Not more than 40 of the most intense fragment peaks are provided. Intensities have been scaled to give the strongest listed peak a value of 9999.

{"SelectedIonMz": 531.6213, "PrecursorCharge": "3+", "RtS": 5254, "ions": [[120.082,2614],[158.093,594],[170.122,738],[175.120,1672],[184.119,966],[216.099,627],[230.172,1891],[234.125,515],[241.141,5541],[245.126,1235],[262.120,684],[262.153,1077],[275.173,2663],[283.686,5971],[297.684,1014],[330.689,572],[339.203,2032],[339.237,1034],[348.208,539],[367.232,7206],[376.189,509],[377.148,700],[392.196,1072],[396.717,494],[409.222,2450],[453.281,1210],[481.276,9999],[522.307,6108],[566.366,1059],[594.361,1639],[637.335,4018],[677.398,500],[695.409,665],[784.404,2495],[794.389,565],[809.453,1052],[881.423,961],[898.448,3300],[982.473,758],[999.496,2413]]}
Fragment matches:
- 175.120: y1
- 262.153: y2
- 409.222: y3
- 522.307: y4
- 637.335: y5
- 784.404: y6
- 898.448: y7
- 999.496: y8
- 367.232: b1
- 184.119: b1²⁺
- 481.276: b2
- 241.141: b2²⁺
- 594.361: b3
- 297.684: b3²⁺
- 695.409: b4
- 348.208: b4²⁺
- 809.453: b5
- 158.093: y1-NH3
- 245.126: y2-NH3
- 392.196: y3-NH3
- 881.423: y7-NH3
- 982.473: y8-NH3
- 677.398: b4-H2O
- 339.203: b4-H2O²⁺
- 396.717: b5-NH3²⁺
- 339.237: a1
- 453.281: a2
- 566.366: a3
- 216.099: internal-TN
- 234.125: internal-NF-CO
- 262.120: internal-NF
- 376.189: internal-FDL
- 377.148: internal-NFD
- 120.082: imm. F
- 230.172: whole tag
Suggested sequence: (tmt)-HNITNFDLFSR
Confidence in the match: 99%
Theoretical neutral mass: 1591.8310 Da
Mass error: +7.0 ppm
Intensity explained: 87%
Backbone bonds with an ion: 10 of 10
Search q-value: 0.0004
Protein: ATPase (Dhaf_4874, B8G0D2)
Observed mass: 1591.842 Da
Order not shown by the fragments: none

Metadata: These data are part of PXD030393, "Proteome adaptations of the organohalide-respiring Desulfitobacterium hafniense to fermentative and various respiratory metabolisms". The sample comes from Desulfitobacterium hafniense DCB-2. Sample conditions: strain: DCB-2; material: cells; extract: OFF-Gel peptide fraction; fraction: 09. Digested with trypsin. These are HCD spectra acquired on Orbitrap Fusion Lumos.